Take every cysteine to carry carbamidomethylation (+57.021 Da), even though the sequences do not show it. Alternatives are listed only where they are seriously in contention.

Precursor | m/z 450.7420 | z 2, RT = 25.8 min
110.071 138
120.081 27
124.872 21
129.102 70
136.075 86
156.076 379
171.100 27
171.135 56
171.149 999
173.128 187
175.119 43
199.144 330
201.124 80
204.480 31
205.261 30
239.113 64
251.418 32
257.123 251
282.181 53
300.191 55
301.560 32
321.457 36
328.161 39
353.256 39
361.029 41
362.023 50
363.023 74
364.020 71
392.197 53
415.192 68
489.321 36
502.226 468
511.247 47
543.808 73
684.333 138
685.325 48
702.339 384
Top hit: VVTVSSATH - 99%
Mods: none
Molecular formula: C38H65N11O14
Monoisotopic mass: 899.4712 Da
Mass error: -2.0 ppm
Organism: Homo sapiens
Observed mass: 899.469 Da
Explained peaks: 171.149 = a2+ | 502.226 = y5+ | 702.339 = y7+ | 156.076 = y1+ | 199.144 = b2+ | 257.123 = y2+ | 173.128 = internal-VT-CO | 110.071 = immonium H | 684.333 = y7-H2O+ | 201.124 = internal-VT | 415.192 = y4+ | 239.113 = y2-H2O+ | 300.191 = b3+ | 282.181 = b3-H2O+ | 328.161 = y3+

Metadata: The sample was taken from Homo sapiens. How were the ions fragmented? By HCD.